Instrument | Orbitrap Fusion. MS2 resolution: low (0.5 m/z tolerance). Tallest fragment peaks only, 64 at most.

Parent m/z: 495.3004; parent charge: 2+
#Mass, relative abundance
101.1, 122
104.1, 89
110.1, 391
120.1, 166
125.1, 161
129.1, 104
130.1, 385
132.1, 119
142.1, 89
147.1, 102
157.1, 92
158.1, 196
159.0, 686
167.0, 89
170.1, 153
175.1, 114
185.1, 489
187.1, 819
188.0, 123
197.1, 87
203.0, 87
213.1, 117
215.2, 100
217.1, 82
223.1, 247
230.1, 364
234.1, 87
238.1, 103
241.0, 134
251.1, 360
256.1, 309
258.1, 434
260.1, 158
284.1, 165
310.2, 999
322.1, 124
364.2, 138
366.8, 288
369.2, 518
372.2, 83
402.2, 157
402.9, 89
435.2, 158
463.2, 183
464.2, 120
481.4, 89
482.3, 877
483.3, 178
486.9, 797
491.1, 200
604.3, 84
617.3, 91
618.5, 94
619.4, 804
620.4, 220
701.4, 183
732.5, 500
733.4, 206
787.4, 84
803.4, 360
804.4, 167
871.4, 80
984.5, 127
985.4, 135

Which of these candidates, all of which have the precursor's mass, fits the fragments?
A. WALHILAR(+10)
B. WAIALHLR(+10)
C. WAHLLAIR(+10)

The answer is WALHILAR(+10), option A. Totals of matched b and y ions: 12 for A, 10 for B and 9 for C.

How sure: almost certain, 99%
Fragment assignments: imm(H) = 110.1, y(1)-H2O = 167.0, y(1) = 185.1, a(2) = 230.1, y(2)-H2O = 238.1, y(2) = 256.1, b(2) = 258.1, y(5) 2+ = 310.2, y(6) 2+ = 366.8, y(3) = 369.2, y(4) = 482.3, y(4) 13C = 483.3, y(5) = 619.4, y(5) 13C = 620.4, y(6) = 732.5, y(6) 13C = 733.4, b(7)-H2O = 787.4, y(7) = 803.4, y(7) 13C = 804.4